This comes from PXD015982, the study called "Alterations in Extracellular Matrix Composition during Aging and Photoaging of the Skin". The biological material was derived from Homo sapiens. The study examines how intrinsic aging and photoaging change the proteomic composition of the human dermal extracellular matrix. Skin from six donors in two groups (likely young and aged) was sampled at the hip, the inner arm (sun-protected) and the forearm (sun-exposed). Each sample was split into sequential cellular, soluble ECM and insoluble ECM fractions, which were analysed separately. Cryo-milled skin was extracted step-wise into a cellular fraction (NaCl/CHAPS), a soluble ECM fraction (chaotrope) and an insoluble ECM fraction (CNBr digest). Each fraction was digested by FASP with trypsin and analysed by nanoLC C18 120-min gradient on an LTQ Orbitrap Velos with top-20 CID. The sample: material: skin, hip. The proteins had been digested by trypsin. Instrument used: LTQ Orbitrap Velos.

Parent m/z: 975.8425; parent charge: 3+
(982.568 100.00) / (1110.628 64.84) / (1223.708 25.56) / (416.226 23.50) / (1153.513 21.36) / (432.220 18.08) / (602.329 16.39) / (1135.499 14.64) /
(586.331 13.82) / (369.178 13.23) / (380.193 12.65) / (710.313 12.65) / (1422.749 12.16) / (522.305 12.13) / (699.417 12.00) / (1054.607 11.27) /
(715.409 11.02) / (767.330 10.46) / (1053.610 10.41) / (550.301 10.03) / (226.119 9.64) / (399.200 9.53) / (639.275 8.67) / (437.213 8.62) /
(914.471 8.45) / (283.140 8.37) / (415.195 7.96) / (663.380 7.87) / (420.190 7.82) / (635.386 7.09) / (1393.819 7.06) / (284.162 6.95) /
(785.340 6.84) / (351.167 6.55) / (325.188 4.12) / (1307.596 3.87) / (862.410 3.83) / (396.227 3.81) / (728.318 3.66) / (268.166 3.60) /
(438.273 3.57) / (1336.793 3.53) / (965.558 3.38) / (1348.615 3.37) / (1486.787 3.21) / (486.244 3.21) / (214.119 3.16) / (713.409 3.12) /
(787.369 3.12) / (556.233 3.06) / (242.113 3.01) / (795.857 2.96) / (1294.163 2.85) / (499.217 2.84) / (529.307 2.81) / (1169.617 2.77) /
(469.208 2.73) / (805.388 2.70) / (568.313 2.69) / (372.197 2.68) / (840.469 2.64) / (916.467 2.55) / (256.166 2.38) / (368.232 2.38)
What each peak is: 982.568 -> y10, 1110.628 -> y12, 1223.708 -> y13, 416.226 -> y4, 1153.513 -> b14, 1135.499 -> b14-H2O, 586.331 -> y6, 369.178 -> int(PP[+15.9949]GT), 380.193 -> int(PGPQ), 710.313 -> b9-H2O, 699.417 -> y7, 1054.607 -> y11 M+1, 767.330 -> b10-H2O, 1053.610 -> y11, 550.301 -> int(PGPQGL), 226.119 -> int(PQ), 399.200 -> y4-NH3, 639.275 -> b8-H2O, 437.213 -> int(PGPQG), 283.140 -> int(GPQ), 1393.819 -> y15, 284.162 -> int(P[+15.9949]GI), 785.340 -> b10, 325.188 -> int(GLPG), 1307.596 -> b16, 396.227 -> int(PQGL), 728.318 -> b9, 268.166 -> int(GLP), 1336.793 -> y14, 965.558 -> y10-NH3, 214.119 -> a3, 556.233 -> b7, 242.113 -> b3, 499.217 -> b6, 529.307 -> y5, 568.313 -> y6-H2O
Rank 1: GPSGEAGTAGPP[+15.9949]GTPGPQGLLGAP[+15.9949]GILGLPGSR
Probability: 0.65
Close rivals: another sequence or form, 0.35
Precursor neutral mass: 2924.506 Da